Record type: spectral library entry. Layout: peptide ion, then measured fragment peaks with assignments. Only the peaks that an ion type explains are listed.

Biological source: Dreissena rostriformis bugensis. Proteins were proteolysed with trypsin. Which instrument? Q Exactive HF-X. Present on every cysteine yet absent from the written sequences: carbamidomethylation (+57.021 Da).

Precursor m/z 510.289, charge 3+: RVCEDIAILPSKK
120.0808	25	b2-NH3^2+
129.1021	100	y1-H2O
130.0863	39	y1-NH3
147.1125	78	y1
313.1861	19	int. PSK
459.2919	76	y4
572.3744	25	y5
660.2724	89	b5
685.4628	19	y6
756.4865	17	y7
773.3465	30	b6
844.3961	43	b7
957.4757	18	b8
Probability: 0.99